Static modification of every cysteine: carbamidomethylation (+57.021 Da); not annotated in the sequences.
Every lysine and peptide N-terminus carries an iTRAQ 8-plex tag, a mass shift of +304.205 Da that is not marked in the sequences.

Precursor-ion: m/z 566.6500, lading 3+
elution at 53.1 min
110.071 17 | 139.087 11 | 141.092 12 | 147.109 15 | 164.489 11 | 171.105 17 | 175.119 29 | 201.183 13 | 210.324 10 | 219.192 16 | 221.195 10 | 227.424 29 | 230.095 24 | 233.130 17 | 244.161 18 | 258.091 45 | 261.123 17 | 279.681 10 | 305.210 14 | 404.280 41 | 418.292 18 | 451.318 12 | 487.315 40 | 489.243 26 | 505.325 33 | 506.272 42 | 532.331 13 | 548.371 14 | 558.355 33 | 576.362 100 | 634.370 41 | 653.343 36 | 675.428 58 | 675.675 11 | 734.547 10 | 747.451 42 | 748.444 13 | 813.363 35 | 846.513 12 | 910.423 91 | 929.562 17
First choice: VTAVIPCFPYAR (high, 99%)
Modifications: only the fixed ones | Molecular formula: C72[13C]7H124N19[15N]O19S | Explained intensity: 65%
Explained peaks:
- y1, 175.12
- int PC-CO, 230.10
- int PY-CO, 233.13
- int PC, 258.09
- int PY, 261.12
- intact tag, 305.21
- b1, 404.28
- b2-H2O, 487.32
- y4-NH3, 489.24
- b2, 505.33
- y4, 506.27
- a3, 548.37
- b3-H2O, 558.36
- b3, 576.36
- y5, 653.34
- b4, 675.43
- y6, 813.36
- y7, 910.42

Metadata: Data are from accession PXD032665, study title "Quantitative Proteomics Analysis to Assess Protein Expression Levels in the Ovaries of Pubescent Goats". This one is from Capra hircus. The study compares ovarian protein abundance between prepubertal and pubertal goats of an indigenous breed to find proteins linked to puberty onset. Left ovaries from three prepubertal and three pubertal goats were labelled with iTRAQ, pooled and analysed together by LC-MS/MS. The digest was prepared with trypsin. The instrument used was Q Exactive HF.